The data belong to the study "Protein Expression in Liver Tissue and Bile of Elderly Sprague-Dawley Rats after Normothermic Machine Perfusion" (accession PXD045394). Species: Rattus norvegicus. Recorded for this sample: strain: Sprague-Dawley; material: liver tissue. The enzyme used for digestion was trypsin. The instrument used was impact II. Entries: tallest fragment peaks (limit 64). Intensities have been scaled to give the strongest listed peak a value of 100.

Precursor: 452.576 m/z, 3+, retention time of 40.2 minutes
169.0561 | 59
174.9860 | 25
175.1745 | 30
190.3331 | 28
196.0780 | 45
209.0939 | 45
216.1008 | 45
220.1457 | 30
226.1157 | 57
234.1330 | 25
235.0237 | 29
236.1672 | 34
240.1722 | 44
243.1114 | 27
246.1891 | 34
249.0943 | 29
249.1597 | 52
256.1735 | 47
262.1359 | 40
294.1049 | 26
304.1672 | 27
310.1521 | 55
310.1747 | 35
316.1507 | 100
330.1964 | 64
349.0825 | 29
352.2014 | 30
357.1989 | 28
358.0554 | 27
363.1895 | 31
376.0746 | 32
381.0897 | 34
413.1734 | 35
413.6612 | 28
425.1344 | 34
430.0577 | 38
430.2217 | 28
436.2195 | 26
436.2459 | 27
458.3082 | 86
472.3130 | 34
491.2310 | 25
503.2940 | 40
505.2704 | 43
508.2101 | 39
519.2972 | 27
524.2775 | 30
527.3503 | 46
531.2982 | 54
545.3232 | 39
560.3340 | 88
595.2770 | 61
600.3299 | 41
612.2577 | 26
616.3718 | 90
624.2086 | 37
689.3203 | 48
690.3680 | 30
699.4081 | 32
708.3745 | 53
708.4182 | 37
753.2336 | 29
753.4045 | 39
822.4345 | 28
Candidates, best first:
#1 SSLDVTHAALVDK	40%
Assigned peaks: 262.1359 [y2]; 545.3232 [y5]; 616.3718 [y6]